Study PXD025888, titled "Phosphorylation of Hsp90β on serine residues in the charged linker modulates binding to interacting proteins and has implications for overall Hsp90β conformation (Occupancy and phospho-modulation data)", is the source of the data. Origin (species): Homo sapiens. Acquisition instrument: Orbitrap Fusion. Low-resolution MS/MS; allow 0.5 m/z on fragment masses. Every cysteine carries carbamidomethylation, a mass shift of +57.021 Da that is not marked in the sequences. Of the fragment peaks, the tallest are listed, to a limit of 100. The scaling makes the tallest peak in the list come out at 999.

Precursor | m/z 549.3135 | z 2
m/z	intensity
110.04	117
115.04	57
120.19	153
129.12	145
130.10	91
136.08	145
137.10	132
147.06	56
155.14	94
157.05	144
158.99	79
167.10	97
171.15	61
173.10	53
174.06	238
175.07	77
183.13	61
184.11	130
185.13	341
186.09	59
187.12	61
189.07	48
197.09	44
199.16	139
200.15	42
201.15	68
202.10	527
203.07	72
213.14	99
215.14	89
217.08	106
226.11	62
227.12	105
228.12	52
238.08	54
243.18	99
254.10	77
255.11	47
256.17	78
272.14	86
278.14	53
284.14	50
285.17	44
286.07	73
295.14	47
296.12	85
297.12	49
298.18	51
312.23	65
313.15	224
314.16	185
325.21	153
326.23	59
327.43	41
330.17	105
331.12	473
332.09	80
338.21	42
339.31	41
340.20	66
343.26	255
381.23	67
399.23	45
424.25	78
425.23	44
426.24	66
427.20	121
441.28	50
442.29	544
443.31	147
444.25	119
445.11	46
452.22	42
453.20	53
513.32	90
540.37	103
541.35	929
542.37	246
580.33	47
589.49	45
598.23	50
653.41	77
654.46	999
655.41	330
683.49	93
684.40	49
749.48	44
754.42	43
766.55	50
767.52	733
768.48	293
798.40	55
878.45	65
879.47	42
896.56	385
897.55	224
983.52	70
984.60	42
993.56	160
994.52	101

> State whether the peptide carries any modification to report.
Yes, this peptide carries a heavy SILAC label on R10.

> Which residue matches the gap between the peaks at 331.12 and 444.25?
That is a gap of 113.13, so it matches leucine or isoleucine (L/I) (residue mass 113.08).

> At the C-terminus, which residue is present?
Arginine [R].

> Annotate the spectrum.
185.13 [y1 +R[Label:13C(6)15N(4)]]; 256.17 [y2 +A]; 343.26 [y3 +S]; 442.29 [y4 +V]; 541.35 [y5 +V]; 654.46 [y6 +L]; 767.52 [y7 +L]; 896.56 [y8 +E]; 983.52 [y9 +S]; 202.10 [b2 +NS]; 331.12 [b3 +E]; 444.25 [b4 +L]; 167.10 [y1-H2O]; 325.21 [y3-H2O]; 424.25 [y4-H2O]; 749.48 [y7-H2O]; 184.11 [b2-H2O]; 313.15 [b3-H2O]; 426.24 [b4-H2O]; 427.20 [b4-NH3]; 174.06 [a2]; 443.31 [y4 isotope]; 445.11 [b4 isotope]; 542.37 [y5 isotope]; 655.41 [y6 isotope]; 768.48 [y7 isotope]; 897.55 [y8 isotope]; 984.60 [y9 isotope]

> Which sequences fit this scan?
NSELLVVSAR[Label:13C(6)15N(4)] - very strong, 99%